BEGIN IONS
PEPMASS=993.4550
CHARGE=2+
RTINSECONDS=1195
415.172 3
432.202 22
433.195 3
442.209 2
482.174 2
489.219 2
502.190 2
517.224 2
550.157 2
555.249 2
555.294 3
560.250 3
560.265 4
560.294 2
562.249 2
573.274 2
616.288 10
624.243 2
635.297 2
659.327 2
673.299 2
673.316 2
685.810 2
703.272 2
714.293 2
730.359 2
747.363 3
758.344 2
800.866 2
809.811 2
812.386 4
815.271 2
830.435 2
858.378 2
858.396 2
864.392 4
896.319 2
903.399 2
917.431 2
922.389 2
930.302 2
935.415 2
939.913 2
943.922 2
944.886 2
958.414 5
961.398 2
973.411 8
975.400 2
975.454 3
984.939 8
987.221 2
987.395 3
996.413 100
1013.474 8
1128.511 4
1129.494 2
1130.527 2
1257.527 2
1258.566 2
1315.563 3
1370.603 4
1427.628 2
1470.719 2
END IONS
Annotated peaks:
432.20,y3
560.27,y4
659.33,y5
730.36,y6
1013.47,y9
1128.51,y10
1370.60,y13
685.81,y13 2+
517.22,b5
616.29,b6
673.32,b7
858.40,b9
973.41,b10
415.17,y3-NH3
984.94,parent-NH3 2+
Best candidate: TGTQEVGGQDPGEAVQPC[Carbamidomethyl]R
Probability: 0.99
Chemical formula: C79H128N26O32S
Precursor mass error: +2.3 ppm
Species: Homo sapiens
Residues whose order the peaks leave open: T1-E5, G8-Q9, P11-E13, P17-R19

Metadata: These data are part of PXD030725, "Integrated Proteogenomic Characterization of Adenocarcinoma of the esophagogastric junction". Species of origin: Homo sapiens. Sample details: material: esophagogastric junction tissue. The protease here was trypsin. Run on autoflex.